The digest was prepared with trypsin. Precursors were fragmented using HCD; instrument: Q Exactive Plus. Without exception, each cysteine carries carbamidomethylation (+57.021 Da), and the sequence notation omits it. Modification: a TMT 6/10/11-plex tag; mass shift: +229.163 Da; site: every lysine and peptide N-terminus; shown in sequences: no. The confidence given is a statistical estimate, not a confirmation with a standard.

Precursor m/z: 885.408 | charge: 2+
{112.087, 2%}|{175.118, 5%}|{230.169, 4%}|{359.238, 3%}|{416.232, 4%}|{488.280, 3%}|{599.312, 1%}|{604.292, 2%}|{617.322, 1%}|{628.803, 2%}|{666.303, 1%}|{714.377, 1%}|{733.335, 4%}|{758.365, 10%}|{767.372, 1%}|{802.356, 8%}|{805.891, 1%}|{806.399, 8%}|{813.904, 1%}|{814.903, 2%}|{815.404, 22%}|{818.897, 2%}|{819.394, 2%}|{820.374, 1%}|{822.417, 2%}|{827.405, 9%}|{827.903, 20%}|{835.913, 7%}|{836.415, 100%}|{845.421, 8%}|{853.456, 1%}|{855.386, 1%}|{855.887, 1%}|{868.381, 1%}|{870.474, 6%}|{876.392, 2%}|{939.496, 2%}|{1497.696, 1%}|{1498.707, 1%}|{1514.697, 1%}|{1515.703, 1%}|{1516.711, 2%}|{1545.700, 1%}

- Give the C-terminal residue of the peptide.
  R, arginine.

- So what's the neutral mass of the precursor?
  Take the m/z, subtract 1.00728, multiply what remains by 2, and you get 1768.801 Da.

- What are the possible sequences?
  GEGMES(ph)PREEIAR
Estimated confidence: 99%

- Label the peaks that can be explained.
    112.087 immonium R-NH3
  175.118 y1
  230.169 tag ion
  359.238 y3
  416.232 b2
  488.280 y4
  599.312 y5-H2O
  604.292 b4
  617.322 y5
  628.803 y11-H3PO4 2+
  733.335 b5
  802.356 b6-H3PO4
  836.415 precursor-H3PO4 2+
  853.456 y7-NH3
  870.474 y7
  876.392 precursor-H2O 2+
  939.496 y8-H3PO4

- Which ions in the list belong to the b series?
  b2, b4 and b5.

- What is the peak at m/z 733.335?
  The peak at m/z 733.335 comes from b5, that is, the first 5 residues (GEGME), charge 1+.

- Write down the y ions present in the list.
  y1, y3, y4, y5 and y7.

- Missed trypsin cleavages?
  Uncut after R8; total 1.